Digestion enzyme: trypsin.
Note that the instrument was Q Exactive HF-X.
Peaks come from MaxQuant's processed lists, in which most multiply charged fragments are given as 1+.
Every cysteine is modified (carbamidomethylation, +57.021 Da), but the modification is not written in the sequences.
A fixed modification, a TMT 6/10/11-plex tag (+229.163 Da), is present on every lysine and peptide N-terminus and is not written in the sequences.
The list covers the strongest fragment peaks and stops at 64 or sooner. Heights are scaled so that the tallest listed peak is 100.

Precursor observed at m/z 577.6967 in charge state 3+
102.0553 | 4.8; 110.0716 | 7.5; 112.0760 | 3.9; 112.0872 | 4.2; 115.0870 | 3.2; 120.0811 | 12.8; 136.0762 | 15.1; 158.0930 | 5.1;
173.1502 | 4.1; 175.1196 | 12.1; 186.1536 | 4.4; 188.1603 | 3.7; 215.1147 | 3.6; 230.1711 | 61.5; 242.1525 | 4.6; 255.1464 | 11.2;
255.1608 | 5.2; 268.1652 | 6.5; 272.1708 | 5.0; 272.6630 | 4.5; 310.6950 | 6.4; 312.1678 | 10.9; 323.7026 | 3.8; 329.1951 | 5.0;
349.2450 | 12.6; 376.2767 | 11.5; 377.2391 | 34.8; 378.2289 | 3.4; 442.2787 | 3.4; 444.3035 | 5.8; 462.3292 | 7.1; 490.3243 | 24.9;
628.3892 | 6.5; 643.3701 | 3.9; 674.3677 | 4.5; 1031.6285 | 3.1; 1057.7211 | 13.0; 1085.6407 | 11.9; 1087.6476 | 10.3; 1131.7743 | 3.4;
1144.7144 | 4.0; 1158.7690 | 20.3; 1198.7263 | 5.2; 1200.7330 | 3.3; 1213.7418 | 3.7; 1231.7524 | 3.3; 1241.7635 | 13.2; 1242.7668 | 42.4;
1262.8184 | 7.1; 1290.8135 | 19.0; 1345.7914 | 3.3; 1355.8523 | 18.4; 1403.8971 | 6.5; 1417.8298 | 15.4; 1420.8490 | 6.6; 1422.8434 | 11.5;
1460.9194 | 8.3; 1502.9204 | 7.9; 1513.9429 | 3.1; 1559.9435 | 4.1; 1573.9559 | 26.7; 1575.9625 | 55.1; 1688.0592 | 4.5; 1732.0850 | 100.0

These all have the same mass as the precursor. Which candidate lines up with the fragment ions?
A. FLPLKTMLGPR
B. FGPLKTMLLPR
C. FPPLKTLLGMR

FLPLKTMLGPR (A).

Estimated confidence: 0.99
Fragment matches: 112.0872 = imm(R-NH3); 120.0811 = imm(F); 158.0930 = y1-NH3; 175.1196 = y1; 230.1711 = whole tag; 255.1464 = y2-NH3; 268.1652 = LGP internal; 272.1708 = y2; 312.1678 = y3-NH3; 329.1951 = y3; 349.2450 = a1; 377.2391 = b1; 442.2787 = y4; 462.3292 = a2; 490.3243 = b2; 674.3677 = y6; 1031.6285 = y7; 1057.7211 = b5; 1144.7144 = y8; 1158.7690 = b6; 1241.7635 = y9